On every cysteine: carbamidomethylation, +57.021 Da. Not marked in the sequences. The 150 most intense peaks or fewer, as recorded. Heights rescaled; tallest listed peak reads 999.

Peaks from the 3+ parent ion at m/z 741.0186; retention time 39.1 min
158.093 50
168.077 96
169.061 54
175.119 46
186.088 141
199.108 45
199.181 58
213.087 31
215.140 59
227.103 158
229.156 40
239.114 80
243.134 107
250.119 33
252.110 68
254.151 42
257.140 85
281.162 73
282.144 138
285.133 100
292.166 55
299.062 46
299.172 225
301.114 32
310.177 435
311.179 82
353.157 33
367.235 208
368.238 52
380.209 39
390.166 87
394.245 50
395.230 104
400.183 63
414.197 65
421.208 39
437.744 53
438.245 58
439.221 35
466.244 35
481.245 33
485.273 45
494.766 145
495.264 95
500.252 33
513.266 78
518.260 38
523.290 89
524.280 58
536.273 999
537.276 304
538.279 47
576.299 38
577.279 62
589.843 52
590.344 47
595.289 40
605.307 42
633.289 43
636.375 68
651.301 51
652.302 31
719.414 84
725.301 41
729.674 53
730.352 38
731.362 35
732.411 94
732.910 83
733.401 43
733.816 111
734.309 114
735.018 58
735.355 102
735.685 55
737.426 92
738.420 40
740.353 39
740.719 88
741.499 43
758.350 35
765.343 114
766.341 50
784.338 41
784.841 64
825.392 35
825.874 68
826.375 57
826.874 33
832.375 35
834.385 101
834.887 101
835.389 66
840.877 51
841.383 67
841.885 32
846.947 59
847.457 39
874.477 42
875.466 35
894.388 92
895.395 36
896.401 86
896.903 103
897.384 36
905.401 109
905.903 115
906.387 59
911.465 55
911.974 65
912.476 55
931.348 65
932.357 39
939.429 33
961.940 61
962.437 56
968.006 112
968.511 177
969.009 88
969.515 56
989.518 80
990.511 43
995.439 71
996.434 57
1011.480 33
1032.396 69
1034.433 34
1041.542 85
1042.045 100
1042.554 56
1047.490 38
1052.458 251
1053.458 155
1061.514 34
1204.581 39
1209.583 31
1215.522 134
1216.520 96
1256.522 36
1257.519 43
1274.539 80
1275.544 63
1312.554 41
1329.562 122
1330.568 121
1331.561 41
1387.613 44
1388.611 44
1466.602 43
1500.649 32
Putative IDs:
* QGLIELTHNYGTENDPEYK, probability 99%
Mods: none
Theoretical neutral mass: 2220.0335 Da
Error: +0.2 ppm
Bond coverage: 16 of 18
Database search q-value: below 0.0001
Precursor neutral mass: 2220.034 Da
Peak labels:
ion	m/z
a2	158.093
b2-H2O	168.077
b2-NH3	169.061
b2	186.088
PE-CO internal	199.108
DP internal	213.087
LT internal	215.140
PE internal	227.103
TH internal	239.114
IE internal	243.134
HN internal	252.110
b3-H2O	281.162
b3-NH3	282.144
y2-H2O	292.166
b3	299.172
y2	310.177
y2 iso1	311.179
THN internal	353.157
PEY internal	390.166
b4-H2O	394.245
b4-NH3	395.230
y3-H2O	421.208
b8-H2O(2+)	437.744
b8-H2O(2+) iso1	438.245
y3	439.221
LTHN internal	466.244
ELTH internal	481.245
b9-H2O(2+)	494.766
b9-H2O(2+) iso1	495.264
y4-H2O	518.260
b5-H2O	523.290
y4	536.273
y4 iso1	537.276
y4 iso2	538.279
b10-H2O(2+)	576.299
b11-NH3(2+)	605.307
y5-H2O	633.289
b6-H2O	636.375
y5	651.301
y5 iso1	652.302
y12-NH3(2+)	725.301
y12(2+)	733.816
parent-H2O(3+)	735.018
parent-H2O(3+) iso1	735.355
parent-H2O(3+) iso2	735.685
b7-H2O	737.426
y6	765.343
y6 iso1	766.341
y13(2+)	784.338
y13(2+) iso1	784.841
y14-NH3(2+)	832.375
b15-H2O(2+)	834.385
b15-H2O(2+) iso1	834.887
b15-H2O(2+) iso2	835.389
y14(2+)	840.877
y14(2+) iso1	841.383
y14(2+) iso2	841.885
b8-H2O	874.477
b8-NH3	875.466
y7	894.388
y7 iso1	895.395
y15-H2O(2+)	896.401
y15-H2O(2+) iso1	896.903
y15(2+)	905.401
y15(2+) iso1	905.903
y16(2+)	961.940
y16(2+) iso1	962.437
b9-NH3	989.518
y8	995.439
y8 iso1	996.434
y9	1052.458
y9 iso1	1053.458
b11-NH3	1209.583
y10	1215.522
y10 iso1	1216.520
y11	1329.562
y11 iso1	1330.568
y11 iso2	1331.561

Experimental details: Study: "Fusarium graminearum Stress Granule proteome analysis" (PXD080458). The sample analysed here came from Fusarium graminearum. Digested with trypsin. The instrument was Q Exactive.